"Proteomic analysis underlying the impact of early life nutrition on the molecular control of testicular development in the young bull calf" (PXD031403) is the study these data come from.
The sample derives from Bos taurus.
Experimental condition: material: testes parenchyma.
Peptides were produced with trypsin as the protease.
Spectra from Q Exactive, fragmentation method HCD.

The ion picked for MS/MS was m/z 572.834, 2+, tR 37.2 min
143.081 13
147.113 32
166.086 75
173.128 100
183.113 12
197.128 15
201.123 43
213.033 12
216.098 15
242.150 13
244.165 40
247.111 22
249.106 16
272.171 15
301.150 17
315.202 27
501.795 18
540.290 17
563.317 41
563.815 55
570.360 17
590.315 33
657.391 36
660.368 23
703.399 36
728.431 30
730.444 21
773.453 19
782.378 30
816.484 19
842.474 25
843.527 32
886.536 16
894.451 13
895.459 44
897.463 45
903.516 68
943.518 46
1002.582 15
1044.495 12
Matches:
1. AAVSLLGEEKK, 99%
Modified residues: none
Monoisotopic mass: 1143.6499 Da
Explained intensity: 21%
Bond coverage: 6 of 10
Protein: Receptor expression-enhancing protein 5 (REEP5, Q29RM3)
Measured neutral mass: 1143.653 Da
Order not fixed by the main ion series: G7-K10
Matched peaks: [(903.516, "y8"), (703.399, "y6"), (590.315, "y5"), (147.113, "y1"), (816.484, "y7"), (501.795, "y9(2+)"), (1002.582, "y9"), (242.150, "b3"), (143.081, "b2")]